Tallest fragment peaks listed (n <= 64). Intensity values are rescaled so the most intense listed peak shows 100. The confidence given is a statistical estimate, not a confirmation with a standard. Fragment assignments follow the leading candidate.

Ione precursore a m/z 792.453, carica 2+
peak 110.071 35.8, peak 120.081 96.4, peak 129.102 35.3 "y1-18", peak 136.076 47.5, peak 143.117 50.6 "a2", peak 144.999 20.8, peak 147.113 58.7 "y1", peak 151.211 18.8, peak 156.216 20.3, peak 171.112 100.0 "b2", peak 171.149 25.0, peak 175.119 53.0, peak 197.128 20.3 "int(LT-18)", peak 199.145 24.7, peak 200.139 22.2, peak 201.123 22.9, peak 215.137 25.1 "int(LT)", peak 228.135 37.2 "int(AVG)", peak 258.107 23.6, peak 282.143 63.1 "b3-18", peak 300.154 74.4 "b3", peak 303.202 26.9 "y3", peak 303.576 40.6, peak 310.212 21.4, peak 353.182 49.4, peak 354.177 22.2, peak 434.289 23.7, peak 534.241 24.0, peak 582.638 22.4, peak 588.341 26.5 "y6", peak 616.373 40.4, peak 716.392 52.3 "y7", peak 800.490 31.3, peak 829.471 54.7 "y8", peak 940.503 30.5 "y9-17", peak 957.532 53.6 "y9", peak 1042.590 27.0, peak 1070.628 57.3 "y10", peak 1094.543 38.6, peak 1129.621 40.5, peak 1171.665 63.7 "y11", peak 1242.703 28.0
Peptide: GIELTLQIQDAVGVK
Confidence: very strong
PTMs: none | Explained intensity: 50% | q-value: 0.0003 | Protein match: Serine hydroxymethyltransferase, cytosolic (SHMT1, Q5E9P9) | Position in protein: 428-442 | Protein's organism: Bos taurus | Precursor neutral mass: 1582.891 Da

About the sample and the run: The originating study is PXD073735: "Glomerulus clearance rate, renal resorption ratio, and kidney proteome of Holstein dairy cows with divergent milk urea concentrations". The sample derives from Bos taurus. Experimental condition: strain: German Holstein; material: kidney cortex and medulla; medium: total mixed ration, 15% crude protein. Proteins were cut into peptides with trypsin. Note that the instrument was Q Exactive HF.